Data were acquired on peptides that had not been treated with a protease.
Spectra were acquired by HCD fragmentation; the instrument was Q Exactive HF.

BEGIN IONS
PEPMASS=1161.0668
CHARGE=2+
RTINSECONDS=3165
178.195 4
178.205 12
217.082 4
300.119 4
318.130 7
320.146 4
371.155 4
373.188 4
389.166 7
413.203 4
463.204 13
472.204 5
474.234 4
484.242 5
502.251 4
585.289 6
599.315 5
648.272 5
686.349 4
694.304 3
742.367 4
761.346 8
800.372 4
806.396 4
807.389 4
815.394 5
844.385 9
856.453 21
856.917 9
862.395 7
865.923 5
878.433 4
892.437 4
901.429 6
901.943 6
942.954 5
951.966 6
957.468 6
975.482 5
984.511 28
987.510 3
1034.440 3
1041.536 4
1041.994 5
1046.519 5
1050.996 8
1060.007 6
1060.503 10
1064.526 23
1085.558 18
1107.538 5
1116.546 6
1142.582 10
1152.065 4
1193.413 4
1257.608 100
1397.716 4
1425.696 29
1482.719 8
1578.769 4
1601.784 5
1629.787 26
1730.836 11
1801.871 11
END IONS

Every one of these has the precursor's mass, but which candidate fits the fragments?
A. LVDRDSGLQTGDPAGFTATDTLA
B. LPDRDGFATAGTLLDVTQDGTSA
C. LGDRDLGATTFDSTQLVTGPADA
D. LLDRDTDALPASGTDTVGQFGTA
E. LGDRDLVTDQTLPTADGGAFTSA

Candidate A: LVDRDSGLQTGDPAGFTATDTLA.

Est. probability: 0.99
Fragment annotation: 217.082 = internal TD; 300.119 = internal TDT-H2O; 318.130 = internal TDT; 371.155 = internal TGDP; 373.188 = internal PAGF; 389.166 = internal TATD; 474.234 = internal PAGFT; 502.251 = y5-H2O; 599.315 = b5; 686.349 = b6; 806.396 = b16-H2O²⁺; 815.394 = b16²⁺; 856.453 = b8; 856.917 = b17-H2O²⁺; 865.923 = b17²⁺; 878.433 = y9-H2O; 892.437 = b18-H2O²⁺; 942.954 = b19-H2O²⁺; 951.966 = b19²⁺; 984.511 = b9; 1046.519 = y11-H2O; 1050.996 = b21-H2O²⁺; 1060.007 = b21²⁺; 1060.503 = b21²⁺ iso1; 1064.526 = y11; 1085.558 = b10; 1107.538 = b22-H2O²⁺; 1116.546 = b22²⁺; 1142.582 = b11; 1152.065 = prec-H2O²⁺; 1257.608 = b12; 1425.696 = b14; 1482.719 = b15; 1578.769 = y16; 1601.784 = a16; 1629.787 = b16; 1730.836 = b17; 1801.871 = b18